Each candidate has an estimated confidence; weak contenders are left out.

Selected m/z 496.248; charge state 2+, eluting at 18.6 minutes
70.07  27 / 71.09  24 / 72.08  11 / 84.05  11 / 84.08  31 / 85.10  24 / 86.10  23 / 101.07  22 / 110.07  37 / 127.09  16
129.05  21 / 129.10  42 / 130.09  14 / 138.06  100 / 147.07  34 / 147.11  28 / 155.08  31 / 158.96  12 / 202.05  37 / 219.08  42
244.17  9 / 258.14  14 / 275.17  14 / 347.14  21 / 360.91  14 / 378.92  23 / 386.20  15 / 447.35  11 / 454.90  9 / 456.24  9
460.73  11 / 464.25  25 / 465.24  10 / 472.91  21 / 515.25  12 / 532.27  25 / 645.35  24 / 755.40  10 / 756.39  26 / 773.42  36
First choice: AM(ox)QIQEQK, confident
Modified residues: oxidation on M2; Formula: C40H70N12O15S; Calculated monoisotopic mass: 990.4804 Da; Intensity explained: 51%; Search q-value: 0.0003; Protein match: Structural maintenance of chromosomes protein 4 (SMC4, Q9NTJ3); Location: 790-797; Protein's organism: Homo sapiens; Precursor neutral mass: 990.481 Da; Residues whose order the peaks leave open: Q5-E6
Ions assigned: 84.05 [imm E-H2O]; 84.08 [imm K-NH3]; 86.10 [imm L/I]; 101.07 [imm Q]; 129.10 [y1-H2O]; 130.09 [y1-NH3]; 147.11 [y1]; 155.08 [b2-CH4SO]; 219.08 [b2]; 258.14 [y2-NH3]; 275.17 [y2]; 347.14 [b3]; 386.20 [y3-H2O]; 460.73 [y7++]; 464.25 [precursor-CH4SO++]; 515.25 [y4-NH3]; 532.27 [y4]; 645.35 [y5]; 755.40 [y6-H2O]; 756.39 [y6-NH3]; 773.42 [y6]

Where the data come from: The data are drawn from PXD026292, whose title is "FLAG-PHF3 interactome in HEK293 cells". Sample: Homo sapiens. The sample: strain: HEK293T; material: cells (anti-FLAG immunoprecipitate); treatment: empty vector control; time: 48 h after transfection; extract: glycine eluate, trypsin digest. Cleavage enzyme: trypsin. The measurements used Q Exactive as the mass spectrometer and HCD for fragmentation.